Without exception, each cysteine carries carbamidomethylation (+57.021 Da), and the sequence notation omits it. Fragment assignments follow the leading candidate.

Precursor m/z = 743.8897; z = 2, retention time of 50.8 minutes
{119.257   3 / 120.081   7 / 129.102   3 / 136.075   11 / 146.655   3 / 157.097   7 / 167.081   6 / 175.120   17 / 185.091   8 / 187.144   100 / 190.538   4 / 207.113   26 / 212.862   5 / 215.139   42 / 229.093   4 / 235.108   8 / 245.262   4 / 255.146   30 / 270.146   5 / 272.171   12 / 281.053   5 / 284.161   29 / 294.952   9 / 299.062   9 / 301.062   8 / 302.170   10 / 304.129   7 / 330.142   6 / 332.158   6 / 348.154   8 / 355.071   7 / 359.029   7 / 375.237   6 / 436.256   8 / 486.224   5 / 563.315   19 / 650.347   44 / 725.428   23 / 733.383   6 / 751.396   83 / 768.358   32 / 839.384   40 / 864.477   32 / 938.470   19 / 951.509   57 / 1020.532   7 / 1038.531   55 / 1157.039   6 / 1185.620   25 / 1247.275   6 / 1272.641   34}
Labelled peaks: y1 +R at 175.120, y3 +LS at 375.237, y5 +ST at 563.315, y6 +S at 650.347, y7 +T at 751.396, y8 +L at 864.477, y9 +S at 951.509, y10 +S at 1038.531, y11 +F at 1185.620, y12 +S at 1272.641, b2 +TL at 215.139, b3 +S at 302.170, y7-H2O at 733.383, y10-H2O at 1020.532, b3-H2O at 284.161, a2 at 187.144, SF-CO internal at 207.113, SF internal at 235.108, immonium F at 120.081
Proposed sequence: TLSFSSLTSSTLSR
Probability: 99%
PTMs: none | Elemental formula: C63H107N17O24 | Monoisotopic mass: 1485.7675 Da | Precursor error: -1.8 ppm | Intensity explained: 66% | Protein match: pre-mRNA splicing regulator USH1G (USH1G, Q495M9) | Organism: Homo sapiens | Observed mass: 1485.765 Da | Order taken from the database: T1-L2, S10-T11, L12-S13

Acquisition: Sample origin: Homo sapiens. The method of fragmentation was HCD.